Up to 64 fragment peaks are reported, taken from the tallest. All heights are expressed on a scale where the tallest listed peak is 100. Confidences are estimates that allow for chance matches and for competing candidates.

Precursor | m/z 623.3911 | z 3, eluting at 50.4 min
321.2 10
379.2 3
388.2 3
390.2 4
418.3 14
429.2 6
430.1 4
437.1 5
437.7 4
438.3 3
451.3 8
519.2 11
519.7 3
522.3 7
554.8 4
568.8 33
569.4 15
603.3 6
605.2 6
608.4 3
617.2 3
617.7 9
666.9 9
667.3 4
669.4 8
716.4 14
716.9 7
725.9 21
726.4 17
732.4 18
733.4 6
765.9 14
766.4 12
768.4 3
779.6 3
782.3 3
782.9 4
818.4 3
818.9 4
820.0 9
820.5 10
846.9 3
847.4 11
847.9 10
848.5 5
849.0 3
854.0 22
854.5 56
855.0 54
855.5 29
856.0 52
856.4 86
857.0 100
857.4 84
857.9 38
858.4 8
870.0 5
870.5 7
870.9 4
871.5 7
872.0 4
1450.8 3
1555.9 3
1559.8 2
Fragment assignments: 437.1 (y3 +VYR); 732.4 (y6 +PVV); 1450.8 (y10); 725.9 (y10++); 418.3 (b1 +(+304.21)-I); 603.3 (b3 +GQ); 568.8 (b5++ +TK(+304.21)); 666.9 (b7++ +PV); 716.4 (b8++ +V); 765.9 (b9++ +V); 847.4 (b10++ +Y); 321.2 (y2-NH3); 519.2 (y4-NH3); 608.4 (b6-H2O++); 390.2 (a1); 733.4 (y6 iso1)
Match: (+304.21)-IGQTK(+304.21)PVVVYR 99%
Modified residues: a TMTpro tag on the N-terminus and a TMTpro tag on K5
Theoretical neutral mass: 1867.1540 Da
Share of listed intensity explained: 20%
Protein's organism: Homo sapiens
Observed mass: 1867.151 Da

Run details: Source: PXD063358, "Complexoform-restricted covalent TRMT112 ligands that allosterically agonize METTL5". The sample material stems from Homo sapiens. Ramos cells treated with competitors (50 µM, 3 h) then alkyne probes (10 µM, 1 h); lysate click-conjugated to biotin-azide, streptavidin-enriched, on-bead trypsin digest, TMT labelled, fractionated; C18 nanoLC, Orbitrap MS3-based TMT quantification. Sample conditions: strain: Ramos; material: cells; extract: streptavidin enrichment of probe-labelled proteins (protein-directed ABPP); method: TMT multiplex, MS3, Orbitrap; multiplexed conditions: DMSO or competitors FWG-1A, FWG-1B, FWG-2A, FWG-2B (50 µM, 3 h) followed by alkyne probes FWG-3A, FWG-3B, FWG-4A, FWG-4B (10 µM, 1 h); fraction: 01. The proteins were cleaved with trypsin. Fragmentation mode: CID. The fragment scans are low resolution (about ±0.5 m/z).